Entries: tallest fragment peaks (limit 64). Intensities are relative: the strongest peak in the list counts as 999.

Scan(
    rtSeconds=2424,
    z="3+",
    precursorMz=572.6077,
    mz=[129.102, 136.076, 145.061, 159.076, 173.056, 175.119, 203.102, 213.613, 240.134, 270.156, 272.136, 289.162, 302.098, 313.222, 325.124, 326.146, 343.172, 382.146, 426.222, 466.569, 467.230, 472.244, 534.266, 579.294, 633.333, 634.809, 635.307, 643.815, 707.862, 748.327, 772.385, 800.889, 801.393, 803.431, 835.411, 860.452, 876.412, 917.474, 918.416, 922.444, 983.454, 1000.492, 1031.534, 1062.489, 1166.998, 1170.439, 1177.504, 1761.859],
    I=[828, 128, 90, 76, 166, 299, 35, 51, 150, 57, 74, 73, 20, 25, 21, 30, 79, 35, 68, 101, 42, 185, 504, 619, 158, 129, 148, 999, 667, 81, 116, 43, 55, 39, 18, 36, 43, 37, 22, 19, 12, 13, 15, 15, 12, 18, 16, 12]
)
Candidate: DGEKEAFREDLHNR
Assignment confidence: secure, 99%
PTMs: none; Formula: C71H110N24O26; Precursor error: -0.6 ppm; Share of listed intensity explained: 69%; Backbone bonds with an ion: 11 of 13; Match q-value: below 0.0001; Species: Homo sapiens; Neutral mass: 1714.801 Da
Annotated peaks: a2 at 145.061 | b2 at 173.056 | y1 at 175.119 | y3^2+ at 213.613 | y4^2+ at 270.156 | y2-17 at 272.136 | y2 at 289.162 | b3 at 302.098 | y3 at 426.222 | b8^2+ at 467.230 | y11^3+ at 472.244 | y13^3+ at 534.266 | y9^2+ at 579.294 | y10-18^2+ at 634.809 | y10-17^2+ at 635.307 | y10^2+ at 643.815 | y11^2+ at 707.862 | y12^2+ at 772.385 | y13^2+ at 800.889 | y13^2+ iso1 at 801.393 | y7-17 at 922.444 | b9 at 1062.489 | b10 at 1177.504

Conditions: Organism(s): Homo sapiens. Sample conditions: strain: MDA-MB-231; material: cell lysate; extract: RNA pull-down with biotinylated antisense probe, on-bead tryptic digest. The protease used was trypsin. The fragmentation method was HCD, and the measurements were made on Orbitrap Exploris 480.